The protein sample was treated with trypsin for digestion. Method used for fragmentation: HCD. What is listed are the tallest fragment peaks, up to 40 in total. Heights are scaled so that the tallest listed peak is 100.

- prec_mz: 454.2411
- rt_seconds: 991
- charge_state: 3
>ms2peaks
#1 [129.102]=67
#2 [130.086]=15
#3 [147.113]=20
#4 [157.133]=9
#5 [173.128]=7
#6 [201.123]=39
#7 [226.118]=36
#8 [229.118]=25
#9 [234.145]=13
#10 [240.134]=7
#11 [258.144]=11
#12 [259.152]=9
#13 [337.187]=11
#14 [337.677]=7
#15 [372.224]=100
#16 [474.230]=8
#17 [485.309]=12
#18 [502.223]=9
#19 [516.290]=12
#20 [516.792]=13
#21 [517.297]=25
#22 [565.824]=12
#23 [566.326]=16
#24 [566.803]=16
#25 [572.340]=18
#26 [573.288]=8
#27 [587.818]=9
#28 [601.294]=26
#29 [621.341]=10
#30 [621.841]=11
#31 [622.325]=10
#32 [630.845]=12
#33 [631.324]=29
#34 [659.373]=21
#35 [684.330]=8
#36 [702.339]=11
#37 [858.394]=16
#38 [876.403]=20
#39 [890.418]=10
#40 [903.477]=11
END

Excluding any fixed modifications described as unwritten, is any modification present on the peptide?
No modification to report.

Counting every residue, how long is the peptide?
The peptide is 12 residues long.

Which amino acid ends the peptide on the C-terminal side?
K, that is, lysine.

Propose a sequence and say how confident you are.
VERSETSSLPQK
Assignment confidence: almost certain, 99%

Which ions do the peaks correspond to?
- 129.102: y1-H2O
- 130.086: y1-NH3
- 147.113: y1
- 201.123: a2
- 226.118: int. PQ
- 229.118: b2
- 258.144: y2-NH3
- 372.224: y3
- 474.230: int. RSET
- 485.309: y4
- 502.223: int. ERSE
- 566.803: y10 2+
- 572.340: y5
- 601.294: b5
- 631.324: y11 2+
- 659.373: y6
- 684.330: b6-H2O
- 702.339: b6
- 858.394: b8-H2O
- 876.403: b8